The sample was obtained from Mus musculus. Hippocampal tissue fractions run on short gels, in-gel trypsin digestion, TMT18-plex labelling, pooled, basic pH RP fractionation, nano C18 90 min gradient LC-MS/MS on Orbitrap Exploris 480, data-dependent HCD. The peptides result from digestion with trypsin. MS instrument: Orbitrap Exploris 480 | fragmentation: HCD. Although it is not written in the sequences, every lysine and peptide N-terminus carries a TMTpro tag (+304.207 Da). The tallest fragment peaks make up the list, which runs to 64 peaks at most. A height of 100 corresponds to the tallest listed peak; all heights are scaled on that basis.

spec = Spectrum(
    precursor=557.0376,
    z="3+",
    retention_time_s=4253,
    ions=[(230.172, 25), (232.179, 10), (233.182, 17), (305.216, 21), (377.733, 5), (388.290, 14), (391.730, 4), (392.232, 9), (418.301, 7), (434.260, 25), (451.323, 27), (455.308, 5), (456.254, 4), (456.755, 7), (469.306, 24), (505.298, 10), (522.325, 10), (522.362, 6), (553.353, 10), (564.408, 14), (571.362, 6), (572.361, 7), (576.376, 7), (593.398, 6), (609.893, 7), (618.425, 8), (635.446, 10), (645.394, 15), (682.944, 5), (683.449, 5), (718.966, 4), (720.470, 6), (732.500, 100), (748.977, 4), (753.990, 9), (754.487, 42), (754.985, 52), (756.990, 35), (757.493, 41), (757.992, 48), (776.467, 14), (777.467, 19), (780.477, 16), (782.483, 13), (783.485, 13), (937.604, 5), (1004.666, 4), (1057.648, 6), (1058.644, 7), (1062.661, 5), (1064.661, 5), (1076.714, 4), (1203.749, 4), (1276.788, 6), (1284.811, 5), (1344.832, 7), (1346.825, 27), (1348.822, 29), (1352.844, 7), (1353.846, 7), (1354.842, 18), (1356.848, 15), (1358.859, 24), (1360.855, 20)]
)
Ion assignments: y1 +K = 451.323 | y2 +L = 564.408 | y3 +A = 635.446 | y4 +P = 732.500 | y6^2 +AK = 618.425 | b1 +E = 434.260 | b2 +A = 505.298 | b3 +K = 937.604 | b3^2 = 469.306 | b5^2 +PA = 553.353 | b6^2 +L = 609.893 | cleaved tag = 305.216
Ranked matches:
* EAKPALK | very strong
Modifications: only the fixed ones | Chemical formula: C58[13C]21H136N12[15N]6O19 | Calculated monoisotopic mass: 1668.0756 Da | Mass error: +9.2 ppm | Intensity explained: 27% | Backbone bonds with an ion: 6 of 6 | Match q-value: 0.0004 | From protein: Band 4.1-like protein 2 (Epb41l2, O70318) | Neutral mass: 1668.091 Da | Order not fixed by the main ion series: none